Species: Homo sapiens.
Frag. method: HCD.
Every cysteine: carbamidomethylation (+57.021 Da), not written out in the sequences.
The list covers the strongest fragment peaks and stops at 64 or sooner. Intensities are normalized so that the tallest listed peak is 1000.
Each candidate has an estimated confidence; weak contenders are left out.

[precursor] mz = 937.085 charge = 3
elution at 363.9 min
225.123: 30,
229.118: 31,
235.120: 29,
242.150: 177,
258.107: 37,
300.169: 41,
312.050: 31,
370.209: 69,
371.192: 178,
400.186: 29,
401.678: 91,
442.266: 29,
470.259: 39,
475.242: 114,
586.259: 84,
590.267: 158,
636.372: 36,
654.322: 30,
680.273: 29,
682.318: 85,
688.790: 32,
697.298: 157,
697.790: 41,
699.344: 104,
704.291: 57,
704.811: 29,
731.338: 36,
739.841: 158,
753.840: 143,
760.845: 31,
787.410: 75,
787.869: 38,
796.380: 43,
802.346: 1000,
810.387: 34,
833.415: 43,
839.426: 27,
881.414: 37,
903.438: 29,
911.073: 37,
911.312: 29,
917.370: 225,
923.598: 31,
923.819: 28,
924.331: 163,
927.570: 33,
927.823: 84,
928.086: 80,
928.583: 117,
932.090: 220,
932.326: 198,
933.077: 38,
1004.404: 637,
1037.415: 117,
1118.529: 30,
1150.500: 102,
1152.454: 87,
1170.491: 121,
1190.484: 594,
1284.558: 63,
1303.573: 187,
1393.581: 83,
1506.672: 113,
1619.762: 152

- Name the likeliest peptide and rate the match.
  LQEVPHEGPMCDLLWSDPDDRGGW, very high

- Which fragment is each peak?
  b2-NH3 225.123; int(EV) 229.118; int(PH) 235.120; b2 242.150; int(QE) 258.107; int(LW) 300.169; b3 371.192; y7 2+ 401.678; a4 442.266; b4 470.259; y4 475.242; y5 590.267; b12-NH3 2+ 688.790; b12 2+ 697.298; b13 2+ 753.840; y7 802.346; b14 2+ 810.387; b7 833.415; y8 917.370; y9 1004.404; b10 1118.529; y20 2+ 1170.491; y10 1190.484; y22 2+ 1284.558; y11 1303.573; b12 1393.581; b13 1506.672; b14 1619.762

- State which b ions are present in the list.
  b2, b3, b4, b7, b10, b12, b13 and b14.

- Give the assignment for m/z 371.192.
  The peak at m/z 371.192 comes from b3, that is, the first 3 residues (LQE), charge 1+.

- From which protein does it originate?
  Serine/threonine-protein phosphatase 2A catalytic subunit alpha isoform (PPP2CA, P67775), residues 186 to 209; number of other genes with the same peptide: 1.